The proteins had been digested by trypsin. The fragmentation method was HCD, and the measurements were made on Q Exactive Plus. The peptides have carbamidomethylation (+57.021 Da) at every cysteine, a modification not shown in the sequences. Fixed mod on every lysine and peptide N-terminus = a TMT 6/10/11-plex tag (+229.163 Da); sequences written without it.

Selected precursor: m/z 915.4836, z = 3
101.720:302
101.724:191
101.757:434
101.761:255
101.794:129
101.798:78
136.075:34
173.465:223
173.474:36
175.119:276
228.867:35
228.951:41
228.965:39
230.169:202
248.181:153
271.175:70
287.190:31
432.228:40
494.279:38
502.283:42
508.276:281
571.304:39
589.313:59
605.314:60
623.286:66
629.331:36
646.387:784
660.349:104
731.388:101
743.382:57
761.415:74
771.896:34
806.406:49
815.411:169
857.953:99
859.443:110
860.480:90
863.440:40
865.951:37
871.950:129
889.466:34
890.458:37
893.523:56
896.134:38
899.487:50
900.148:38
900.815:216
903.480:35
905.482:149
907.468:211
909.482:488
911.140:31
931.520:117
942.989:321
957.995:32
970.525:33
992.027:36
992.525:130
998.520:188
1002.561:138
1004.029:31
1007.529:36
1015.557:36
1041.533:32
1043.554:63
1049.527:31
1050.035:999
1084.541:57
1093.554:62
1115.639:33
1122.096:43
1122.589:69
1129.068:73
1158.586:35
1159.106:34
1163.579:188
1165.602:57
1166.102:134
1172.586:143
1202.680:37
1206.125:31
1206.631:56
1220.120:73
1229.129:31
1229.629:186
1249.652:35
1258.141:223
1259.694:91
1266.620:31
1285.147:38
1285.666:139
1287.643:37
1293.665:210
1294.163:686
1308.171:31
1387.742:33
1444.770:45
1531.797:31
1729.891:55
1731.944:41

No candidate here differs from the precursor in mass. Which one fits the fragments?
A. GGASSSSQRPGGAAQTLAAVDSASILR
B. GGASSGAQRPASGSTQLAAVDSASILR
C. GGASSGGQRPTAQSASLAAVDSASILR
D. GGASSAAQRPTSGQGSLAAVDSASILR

D. The matched b and y ions number 24 for A, 24 for B, 26 for C and 38 for D.

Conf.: 0.99
Assigned peaks:
| m/z | ion |
|---|---|
| 1050.035 | b21(2+) |
| 646.387 | y6 |
| 909.482 | parent-18(3+) |
| 942.989 | b19(2+) |
| 508.276 | b9(2+) |
| 175.119 | y1 |
| 907.468 | b18(2+) |
| 230.169 | cleaved tag |
| 998.520 | b9-17 |
| 1163.579 | b24-18(2+) |
| 1229.629 | y26(2+) |
| 815.411 | b16(2+) |
| 1172.586 | b24(2+) |
| 1285.666 | b26(2+) |
| 1002.561 | y10 |
| 1166.102 | y24(2+) isotope |
| 992.525 | b20(2+) |
| 871.950 | b17(2+) |
| 931.520 | y9 |
| 859.443 | b8 |
| 660.349 | b6 |
| 731.388 | b7 |
| 1259.694 | y13 |
| 860.480 | y8 |
| 761.415 | y7 |
| 1129.068 | b23(2+) |
| 1220.120 | b25-18(2+) |
| 271.175 | y2-17 |
| 1122.589 | y23(2+) isotope |
| 1093.554 | b22(2+) |
| 589.313 | b5 |
| 743.382 | b14(2+) |
| 1165.602 | y24(2+) |
| 1084.541 | b22-18(2+) |
| 1729.891 | y18 |
| 806.406 | b16-18(2+) |
| 1444.770 | y15 |
| 1122.096 | y23(2+) |
| 502.283 | b4 |
| 863.440 | b17-17(2+) |
| 571.304 | b5-18 |
| 1202.680 | y12 |
| 1007.529 | y20(2+) |
| 1015.557 | b9 |
| 771.896 | b15(2+) |
| 1115.639 | y11 |
| 1387.742 | y14 |
| 1041.533 | b21-17(2+) |
| 287.190 | b1 |
| 1531.797 | y16 |
| 1229.129 | b25(2+) |